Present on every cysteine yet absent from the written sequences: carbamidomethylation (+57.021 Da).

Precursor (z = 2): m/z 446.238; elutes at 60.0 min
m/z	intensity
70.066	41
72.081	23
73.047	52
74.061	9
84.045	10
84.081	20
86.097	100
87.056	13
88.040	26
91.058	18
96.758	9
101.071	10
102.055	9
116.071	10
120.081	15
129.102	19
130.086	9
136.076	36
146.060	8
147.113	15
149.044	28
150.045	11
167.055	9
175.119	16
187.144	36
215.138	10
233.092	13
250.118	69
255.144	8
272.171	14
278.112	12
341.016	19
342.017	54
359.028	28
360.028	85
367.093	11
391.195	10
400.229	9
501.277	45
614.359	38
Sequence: NYITQPR [high, 99%]
Mods: none
Formula: C39H62N12O12
Monoisotopic mass: 890.4610 Da
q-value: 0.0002
Source protein: Vacuolar proton pump subunit B (TRIADDRAFT_32492, B3SAY3)
Position in protein: 17-23
Measured neutral mass: 890.461 Da
Order taken from the database: N1-Y2
Assignments: 86.097: imm. L/I, 250.118: a2, 501.277: y4, 70.066: imm. P, 614.359: y5, 187.144: int. IT-CO, 136.076: imm. Y, 175.119: y1, 272.171: y2, 87.056: a1, 278.112: b2, 215.138: int. IT, 391.195: b3, 101.071: imm. Q, 84.045: imm. Q-NH3, 400.229: y3, 74.061: imm. T, 255.144: y2-NH3

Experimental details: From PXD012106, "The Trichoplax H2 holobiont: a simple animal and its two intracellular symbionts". Biological source: Trichoplax sp. H2. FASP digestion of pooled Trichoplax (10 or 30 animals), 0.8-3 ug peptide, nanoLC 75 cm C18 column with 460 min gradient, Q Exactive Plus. Recorded for this sample: material: whole animals. Protease for the digest: trypsin. Precursor fragmentation: HCD.